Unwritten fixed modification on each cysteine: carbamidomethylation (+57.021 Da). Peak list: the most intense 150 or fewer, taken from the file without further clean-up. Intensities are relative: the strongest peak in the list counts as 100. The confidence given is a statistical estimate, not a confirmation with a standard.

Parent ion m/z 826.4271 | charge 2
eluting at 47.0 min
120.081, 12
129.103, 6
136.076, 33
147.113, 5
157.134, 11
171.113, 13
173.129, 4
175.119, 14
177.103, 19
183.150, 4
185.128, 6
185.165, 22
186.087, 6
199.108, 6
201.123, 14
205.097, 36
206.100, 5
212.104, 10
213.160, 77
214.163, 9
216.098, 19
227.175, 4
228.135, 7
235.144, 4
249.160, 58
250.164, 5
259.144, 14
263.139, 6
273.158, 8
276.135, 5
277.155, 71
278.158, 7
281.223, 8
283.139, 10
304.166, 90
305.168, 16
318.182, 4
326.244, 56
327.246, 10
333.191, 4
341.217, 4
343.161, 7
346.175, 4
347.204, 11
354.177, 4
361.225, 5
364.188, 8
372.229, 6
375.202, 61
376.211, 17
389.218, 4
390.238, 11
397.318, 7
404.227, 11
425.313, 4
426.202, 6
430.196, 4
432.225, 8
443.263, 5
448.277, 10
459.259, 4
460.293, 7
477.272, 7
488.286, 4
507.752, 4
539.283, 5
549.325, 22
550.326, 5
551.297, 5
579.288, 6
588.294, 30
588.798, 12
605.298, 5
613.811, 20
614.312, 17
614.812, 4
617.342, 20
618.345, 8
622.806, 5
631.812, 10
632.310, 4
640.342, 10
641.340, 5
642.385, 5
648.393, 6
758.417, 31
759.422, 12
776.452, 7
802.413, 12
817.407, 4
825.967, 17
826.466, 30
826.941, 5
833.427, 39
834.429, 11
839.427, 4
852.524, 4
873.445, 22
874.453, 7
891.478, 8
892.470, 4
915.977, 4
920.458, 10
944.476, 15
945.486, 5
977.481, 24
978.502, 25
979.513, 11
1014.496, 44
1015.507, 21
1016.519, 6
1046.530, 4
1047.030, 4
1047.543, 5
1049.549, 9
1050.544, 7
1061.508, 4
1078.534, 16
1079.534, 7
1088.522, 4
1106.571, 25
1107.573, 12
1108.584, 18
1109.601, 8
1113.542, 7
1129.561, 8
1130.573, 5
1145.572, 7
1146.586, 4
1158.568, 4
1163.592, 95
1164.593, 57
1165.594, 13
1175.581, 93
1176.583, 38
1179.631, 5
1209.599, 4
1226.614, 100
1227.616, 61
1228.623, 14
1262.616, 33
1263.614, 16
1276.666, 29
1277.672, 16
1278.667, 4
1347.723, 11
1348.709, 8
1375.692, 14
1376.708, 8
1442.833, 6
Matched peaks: [(175.119, "y1"), (333.191, "y3"), (404.227, "y4"), (551.297, "y5"), (833.427, "y8"), (920.458, "y9"), (977.481, "y10"), (1078.534, "y11"), (1175.581, "y12"), (588.294, "y12²⁺"), (1262.616, "y13"), (631.812, "y13²⁺"), (1375.692, "y14"), (277.155, "b2"), (390.238, "b3"), (477.272, "b4"), (605.298, "y6-NH3"), (1061.508, "y11-NH3"), (1158.568, "y12-NH3"), (579.288, "y12-H2O²⁺"), (622.806, "y13-H2O²⁺"), (259.144, "b2-H2O"), (372.229, "b3-H2O"), (459.259, "b4-H2O"), (249.160, "a2"), (283.139, "PNA internal"), (343.161, "SPTG internal"), (346.175, "YLS-H2O internal"), (364.188, "YLS internal"), (120.081, "imm(F)"), (136.076, "imm(Y)"), (250.164, "a2 iso1"), (278.158, "b2 iso1"), (588.798, "y12²⁺ iso1"), (632.310, "y13²⁺ iso1"), (834.429, "y8 iso1"), (1079.534, "y11 iso1"), (1176.583, "y12 iso1"), (1263.614, "y13 iso1"), (1376.708, "y14 iso1")]
Call: LYLSPTGSPNAFATGR
Posterior probability: 0.99
Molecular formula: C74H114N20O23 | Theoretical neutral mass: 1650.8366 Da | Explained intensity: 29% | Backbone bonds with an ion: 11 of 15 | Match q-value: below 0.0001 | Protein: Protease HtpX homolog (htpX, Q0RRU7) | Taxon: Frankia alni
Likely interfering peptide: GFVAIGGASDQVTTSLK (2+), giving y1 147.113, b2 205.097, b3 304.166, b4 375.202, y4 448.277, b5 488.286, y5 549.325, y6 648.393, y7 776.452, y8 891.478, y10 1049.549, y11 1106.571, y12 1163.592

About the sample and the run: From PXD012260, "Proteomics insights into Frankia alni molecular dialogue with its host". Sample species: Frankia alni ACN14a. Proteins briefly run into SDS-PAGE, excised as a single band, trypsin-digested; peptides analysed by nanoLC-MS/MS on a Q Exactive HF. Sample conditions: strain: ACN14a. enzyme=trypsin.